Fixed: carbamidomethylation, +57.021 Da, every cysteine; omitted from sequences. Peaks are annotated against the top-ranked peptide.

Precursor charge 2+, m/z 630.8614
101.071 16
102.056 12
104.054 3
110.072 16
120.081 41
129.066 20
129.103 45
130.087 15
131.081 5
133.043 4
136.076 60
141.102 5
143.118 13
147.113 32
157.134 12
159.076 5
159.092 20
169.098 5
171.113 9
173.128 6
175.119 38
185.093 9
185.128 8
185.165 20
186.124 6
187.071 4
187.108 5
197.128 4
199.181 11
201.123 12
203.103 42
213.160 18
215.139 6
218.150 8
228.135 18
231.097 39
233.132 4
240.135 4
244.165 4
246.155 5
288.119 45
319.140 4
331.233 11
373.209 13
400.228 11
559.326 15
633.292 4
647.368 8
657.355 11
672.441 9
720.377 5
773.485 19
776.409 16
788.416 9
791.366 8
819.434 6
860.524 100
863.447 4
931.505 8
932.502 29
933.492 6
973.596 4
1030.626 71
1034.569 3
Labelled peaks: {"y1": 175.12, "y2": 246.16, "y6": 672.44, "y7": 773.49, "y8": 860.52, "y9": 973.60, "y10": 1030.63, "b2": 231.10, "b3": 288.12, "a2": 203.10, "E immonium": 102.06}
Suggested sequence: TEGISTSLLIAR
Conf.: 99%
Runners-up: none
PTMs: none; Calculated mass: 1259.7085 Da; Bonds covered: 7 of 11; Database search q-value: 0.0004; From protein: ethanolamine-phosphate cytidylyltransferase (Tb10.389.0730, Q388W5); Position in protein: 470-481; Taxon: Trypanosoma brucei; Precursor neutral mass: 1259.708 Da; Order not shown by the fragments: T1-E2, S7-I10

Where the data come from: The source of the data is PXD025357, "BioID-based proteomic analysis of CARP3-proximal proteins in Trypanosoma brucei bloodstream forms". Sampled organism(s): Trypanosoma brucei. Experimental condition: material: cells; time: bloodstream form. Cleavage enzyme: trypsin. Recorded on Q Exactive. Fragments with a clear isotope pattern were recalculated as singly charged ions.